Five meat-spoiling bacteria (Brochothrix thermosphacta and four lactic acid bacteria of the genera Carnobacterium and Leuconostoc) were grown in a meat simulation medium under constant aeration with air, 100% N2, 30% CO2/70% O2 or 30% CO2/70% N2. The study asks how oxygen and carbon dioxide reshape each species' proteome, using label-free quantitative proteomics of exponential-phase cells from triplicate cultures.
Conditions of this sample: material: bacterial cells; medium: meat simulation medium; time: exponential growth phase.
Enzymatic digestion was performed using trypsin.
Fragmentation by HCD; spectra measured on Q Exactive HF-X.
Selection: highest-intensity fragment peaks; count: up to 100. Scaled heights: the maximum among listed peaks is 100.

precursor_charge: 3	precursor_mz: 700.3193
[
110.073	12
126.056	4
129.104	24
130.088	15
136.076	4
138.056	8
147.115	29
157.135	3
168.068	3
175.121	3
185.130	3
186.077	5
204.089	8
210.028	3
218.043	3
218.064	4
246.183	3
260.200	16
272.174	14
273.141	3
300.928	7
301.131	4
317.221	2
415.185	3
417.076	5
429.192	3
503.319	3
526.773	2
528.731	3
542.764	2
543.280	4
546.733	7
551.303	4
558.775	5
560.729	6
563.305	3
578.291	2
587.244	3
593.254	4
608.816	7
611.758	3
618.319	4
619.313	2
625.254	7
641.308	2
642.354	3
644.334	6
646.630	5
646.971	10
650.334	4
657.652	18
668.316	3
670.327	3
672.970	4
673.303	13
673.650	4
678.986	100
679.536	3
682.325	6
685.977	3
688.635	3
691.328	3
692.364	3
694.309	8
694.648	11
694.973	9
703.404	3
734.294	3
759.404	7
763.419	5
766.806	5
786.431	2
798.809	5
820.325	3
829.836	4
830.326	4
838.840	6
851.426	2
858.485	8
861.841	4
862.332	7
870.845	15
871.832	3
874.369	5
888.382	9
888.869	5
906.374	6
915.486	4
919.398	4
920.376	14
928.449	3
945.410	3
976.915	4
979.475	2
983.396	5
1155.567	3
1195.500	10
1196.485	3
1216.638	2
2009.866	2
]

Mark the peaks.
147.115 y1, 260.200 y2, 503.319 y5, 703.404 y7, 979.475 y9, 558.775 y10++, 673.303 b6, 820.325 b7, 983.396 b8, 560.729 b9++, 625.254 b10++, 734.294 b12++, 798.809 b13++, 870.845 b15++, 920.376 b16++, 976.915 b17++, 129.104 y1-H2O, 130.088 y1-NH3, 915.486 y9-CH4SO, 526.773 y10-CH4SO++, 919.398 b8-CH4SO, 861.841 b15-H2O++, 862.332 b15-NH3++, 678.986 precursor-CH4SO+++, 694.309 precursor-H2O+++, 694.648 precursor-NH3+++, 110.073 imm(H), 136.076 imm(Y)

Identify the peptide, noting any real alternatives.
  TREGNDM[Oxidation]YHEM[Oxidation]AESGVLK (prob. 99%)